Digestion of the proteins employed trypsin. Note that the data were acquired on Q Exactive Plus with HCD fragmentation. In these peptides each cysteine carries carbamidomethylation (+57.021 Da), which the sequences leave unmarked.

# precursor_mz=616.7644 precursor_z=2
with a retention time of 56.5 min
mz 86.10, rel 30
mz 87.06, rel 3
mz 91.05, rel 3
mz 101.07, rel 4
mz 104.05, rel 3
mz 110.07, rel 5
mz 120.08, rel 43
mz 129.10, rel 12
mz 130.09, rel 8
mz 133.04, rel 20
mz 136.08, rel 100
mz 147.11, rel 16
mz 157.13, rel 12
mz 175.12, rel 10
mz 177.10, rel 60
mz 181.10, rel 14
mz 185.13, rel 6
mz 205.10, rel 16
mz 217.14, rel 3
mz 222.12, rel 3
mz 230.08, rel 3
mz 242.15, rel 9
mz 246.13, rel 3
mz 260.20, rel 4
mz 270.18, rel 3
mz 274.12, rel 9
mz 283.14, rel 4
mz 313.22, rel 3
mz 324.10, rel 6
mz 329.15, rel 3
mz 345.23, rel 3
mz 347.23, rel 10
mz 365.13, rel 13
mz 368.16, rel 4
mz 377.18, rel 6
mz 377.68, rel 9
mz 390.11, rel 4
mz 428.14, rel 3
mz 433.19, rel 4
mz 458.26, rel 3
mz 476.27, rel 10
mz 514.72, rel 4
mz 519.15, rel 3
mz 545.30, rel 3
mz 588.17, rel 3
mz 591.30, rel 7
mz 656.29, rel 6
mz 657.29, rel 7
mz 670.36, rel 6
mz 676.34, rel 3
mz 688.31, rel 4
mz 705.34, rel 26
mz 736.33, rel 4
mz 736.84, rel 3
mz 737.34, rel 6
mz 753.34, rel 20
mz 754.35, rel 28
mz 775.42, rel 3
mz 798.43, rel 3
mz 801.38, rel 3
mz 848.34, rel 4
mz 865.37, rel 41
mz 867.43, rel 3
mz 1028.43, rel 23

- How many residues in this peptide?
  It contains 10 residues.

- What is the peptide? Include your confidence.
  GFYCNDESIK
Assignment confidence: 0.99

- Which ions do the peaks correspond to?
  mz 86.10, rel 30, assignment imm(L/I)
mz 87.06, rel 3, assignment imm(N)
mz 91.05, rel 3, assignment n/a
mz 101.07, rel 4, assignment n/a
mz 104.05, rel 3, assignment n/a
mz 110.07, rel 5, assignment n/a
mz 120.08, rel 43, assignment imm(F)
mz 129.10, rel 12, assignment y1-H2O
mz 130.09, rel 8, assignment y1-NH3
mz 133.04, rel 20, assignment imm(C(cam))
mz 136.08, rel 100, assignment imm(Y)
mz 147.11, rel 16, assignment y1
mz 157.13, rel 12, assignment n/a
mz 175.12, rel 10, assignment n/a
mz 177.10, rel 60, assignment a2
mz 181.10, rel 14, assignment n/a
mz 185.13, rel 6, assignment n/a
mz 205.10, rel 16, assignment b2
mz 217.14, rel 3, assignment n/a
mz 222.12, rel 3, assignment n/a
mz 230.08, rel 3, assignment int ND
mz 242.15, rel 9, assignment n/a
mz 246.13, rel 3, assignment n/a
mz 260.20, rel 4, assignment y2
mz 270.18, rel 3, assignment n/a
mz 274.12, rel 9, assignment n/a
mz 283.14, rel 4, assignment n/a
mz 313.22, rel 3, assignment n/a
mz 324.10, rel 6, assignment int YC
mz 329.15, rel 3, assignment n/a
mz 345.23, rel 3, assignment n/a
mz 347.23, rel 10, assignment y3
mz 365.13, rel 13, assignment n/a
mz 368.16, rel 4, assignment b3
mz 377.18, rel 6, assignment n/a
mz 377.68, rel 9, assignment n/a
mz 390.11, rel 4, assignment int CND
mz 428.14, rel 3, assignment n/a
mz 433.19, rel 4, assignment y7++
mz 458.26, rel 3, assignment y4-H2O
mz 476.27, rel 10, assignment y4
mz 514.72, rel 4, assignment y8++
mz 519.15, rel 3, assignment int CNDE
mz 545.30, rel 3, assignment n/a
mz 588.17, rel 3, assignment n/a
mz 591.30, rel 7, assignment y5
mz 656.29, rel 6, assignment n/a
mz 657.29, rel 7, assignment n/a
mz 670.36, rel 6, assignment n/a
mz 676.34, rel 3, assignment n/a
mz 688.31, rel 4, assignment y6-NH3
mz 705.34, rel 26, assignment y6
mz 736.33, rel 4, assignment n/a
mz 736.84, rel 3, assignment n/a
mz 737.34, rel 6, assignment n/a
mz 753.34, rel 20, assignment n/a
mz 754.35, rel 28, assignment n/a
mz 775.42, rel 3, assignment n/a
mz 798.43, rel 3, assignment n/a
mz 801.38, rel 3, assignment n/a
mz 848.34, rel 4, assignment y7-NH3
mz 865.37, rel 41, assignment y7
mz 867.43, rel 3, assignment n/a
mz 1028.43, rel 23, assignment y8

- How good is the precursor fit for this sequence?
  Taking 616.7662 as the calculated m/z, the error equals -3.0 ppm.

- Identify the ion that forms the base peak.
  m/z 136.08 represents imm(Y), namely the immonium ion of tyrosine.